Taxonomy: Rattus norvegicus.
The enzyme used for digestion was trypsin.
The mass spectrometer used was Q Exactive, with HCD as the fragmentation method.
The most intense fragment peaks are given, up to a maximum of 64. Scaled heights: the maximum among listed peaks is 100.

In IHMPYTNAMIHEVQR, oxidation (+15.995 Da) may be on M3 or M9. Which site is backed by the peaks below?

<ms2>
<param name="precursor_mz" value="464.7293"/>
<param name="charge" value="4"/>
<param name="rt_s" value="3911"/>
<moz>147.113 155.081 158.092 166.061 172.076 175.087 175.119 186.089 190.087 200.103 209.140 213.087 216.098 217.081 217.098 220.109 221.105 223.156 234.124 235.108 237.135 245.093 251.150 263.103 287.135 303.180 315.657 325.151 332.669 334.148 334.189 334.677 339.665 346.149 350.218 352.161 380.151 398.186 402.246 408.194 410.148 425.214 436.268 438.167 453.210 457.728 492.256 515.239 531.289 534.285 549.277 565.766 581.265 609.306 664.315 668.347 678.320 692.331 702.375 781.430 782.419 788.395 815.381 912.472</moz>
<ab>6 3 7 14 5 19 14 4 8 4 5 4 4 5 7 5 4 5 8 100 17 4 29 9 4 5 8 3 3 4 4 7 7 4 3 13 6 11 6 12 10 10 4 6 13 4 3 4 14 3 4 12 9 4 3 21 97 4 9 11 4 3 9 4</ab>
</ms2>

Evidence: b3 at 398.186, y9^2 at 549.277 and y7 at 912.472. Fits M3. Does not fit M9. Site = M3; peptide = IHM(+15.99)PYTNAMIHEVQR.

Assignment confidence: 0.99
Marked peaks:
m/z 175.119: y1
m/z 303.180: y2
m/z 402.246: y3
m/z 531.289: y4
m/z 668.347: y5
m/z 334.677: y5^2
m/z 781.430: y6
m/z 912.472: y7
m/z 492.256: y8^2
m/z 549.277: y9^2
m/z 251.150: b2
m/z 398.186: b3
m/z 158.092: y1-NH3
m/z 334.189: b3-CH4SO
m/z 223.156: a2
m/z 287.135: int. TNA